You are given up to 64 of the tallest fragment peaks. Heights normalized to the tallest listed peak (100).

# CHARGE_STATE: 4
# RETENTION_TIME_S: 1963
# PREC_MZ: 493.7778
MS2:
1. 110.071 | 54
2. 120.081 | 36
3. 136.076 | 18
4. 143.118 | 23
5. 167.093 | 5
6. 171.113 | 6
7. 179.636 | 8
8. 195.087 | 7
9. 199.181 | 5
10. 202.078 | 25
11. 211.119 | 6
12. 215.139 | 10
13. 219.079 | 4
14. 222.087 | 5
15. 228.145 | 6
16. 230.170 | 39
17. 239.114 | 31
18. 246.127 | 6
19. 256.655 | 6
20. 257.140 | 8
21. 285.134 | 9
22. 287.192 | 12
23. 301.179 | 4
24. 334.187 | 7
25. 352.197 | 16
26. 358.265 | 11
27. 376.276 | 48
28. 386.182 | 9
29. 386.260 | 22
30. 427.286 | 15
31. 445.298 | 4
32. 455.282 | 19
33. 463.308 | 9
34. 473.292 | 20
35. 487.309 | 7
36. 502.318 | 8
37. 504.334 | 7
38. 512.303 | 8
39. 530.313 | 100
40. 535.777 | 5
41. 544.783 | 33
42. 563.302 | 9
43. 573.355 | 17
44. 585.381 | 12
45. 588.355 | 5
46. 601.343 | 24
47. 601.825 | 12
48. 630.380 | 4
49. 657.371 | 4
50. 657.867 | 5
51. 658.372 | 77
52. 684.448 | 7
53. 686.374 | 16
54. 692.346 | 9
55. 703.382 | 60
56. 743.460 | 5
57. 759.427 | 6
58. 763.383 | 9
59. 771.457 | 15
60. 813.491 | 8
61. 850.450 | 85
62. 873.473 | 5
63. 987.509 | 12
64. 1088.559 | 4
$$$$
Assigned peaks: y1 +K(tmt) (376.276); y3 +T(-h2o)E (588.355); y4 +D (703.382); y4(2+) (352.197); y5 +F (850.450); y6 +H (987.509); y7 +T (1088.559); y7(2+) (544.783); y9(2+) +LI (657.867); y10(2+) +G (686.374); b1 +(tmt)-G (287.192); b2 +V (386.260); b3 +S (473.292); b4 +G (530.313); b6 +AG (658.372); b7 +L (771.457); y2-18 (487.309); y7-18(2+) (535.777); b3-18 (455.282); b4-18 (512.303); a2 (358.265); a3 (445.298); a4 (502.318); a6 (630.380); a7 (743.460); internal GL-28 (143.118); internal GL (171.113); internal TH-28 (211.119); internal IT (215.139); internal TH (239.114); internal HF-28 (257.140); internal HF (285.134); internal THF (386.182); imm(H) (110.071); imm(F) (120.081); tag ion (230.170)
Match: (tmt)-GVSGAGLITHFDT(-h2o)EK(tmt)
Confidence: low
Other possibilities: (tmt)-GVSGAGLITHFDTE(-h2o)K(tmt), very low; (tmt)-GVSGAGLITHFD(-h2o)TEK(tmt), very low
Protein match: 3-oxoacyl-[acyl-carrier-protein] synthase 2 (fabF, A0A411DRI8) | Observed mass: 1971.082 Da

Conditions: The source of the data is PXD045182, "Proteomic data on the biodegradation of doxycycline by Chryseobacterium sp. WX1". The sample under study is from Chryseobacterium sp. P567. Recorded for this sample: strain: WX1; material: cells; time: 24 h; medium: doxycycline degradation medium. The digesting enzyme was trypsin. How were the spectra acquired? On Orbitrap Exploris 480, using HCD.